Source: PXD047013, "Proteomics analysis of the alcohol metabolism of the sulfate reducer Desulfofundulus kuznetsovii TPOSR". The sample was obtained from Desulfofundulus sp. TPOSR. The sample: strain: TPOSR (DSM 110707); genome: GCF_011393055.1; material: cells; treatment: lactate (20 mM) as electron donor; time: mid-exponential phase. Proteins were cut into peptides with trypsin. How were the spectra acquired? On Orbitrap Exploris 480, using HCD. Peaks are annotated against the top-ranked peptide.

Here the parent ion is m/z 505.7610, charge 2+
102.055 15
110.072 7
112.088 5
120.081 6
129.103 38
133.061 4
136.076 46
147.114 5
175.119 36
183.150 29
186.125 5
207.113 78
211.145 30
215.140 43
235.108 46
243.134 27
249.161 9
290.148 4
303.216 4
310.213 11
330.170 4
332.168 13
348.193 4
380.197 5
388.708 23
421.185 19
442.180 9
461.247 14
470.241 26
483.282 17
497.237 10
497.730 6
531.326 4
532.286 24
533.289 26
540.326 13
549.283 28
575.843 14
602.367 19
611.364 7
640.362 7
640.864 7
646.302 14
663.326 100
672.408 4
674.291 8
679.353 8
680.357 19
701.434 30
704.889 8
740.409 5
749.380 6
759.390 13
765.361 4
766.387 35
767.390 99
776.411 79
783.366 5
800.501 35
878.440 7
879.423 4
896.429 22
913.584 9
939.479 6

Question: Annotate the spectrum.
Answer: 112.09 [Imm-R-NH3]; 136.08 [Imm-Y]; 175.12 [y1]; 207.11 [a2]; 235.11 [b2]; 290.15 [y2]; 332.17 [y5++]; 348.19 [b3]; 380.20 [y6-NH3++]; 388.71 [y6++]; 421.19 [y3]; 470.24 [y7++]; 549.28 [y4]; 646.30 [y5-NH3]; 663.33 [y5]; 759.39 [y6-NH3]; 776.41 [y6]; 939.48 [y7]

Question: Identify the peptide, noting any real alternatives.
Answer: AYINKMDR
Chance of being right: 99%

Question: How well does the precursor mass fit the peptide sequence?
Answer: With a calculated m/z of 505.7580, the error comes to +5.9 ppm.

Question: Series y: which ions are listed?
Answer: y1, y2, y3, y4, y5, y6 and y7.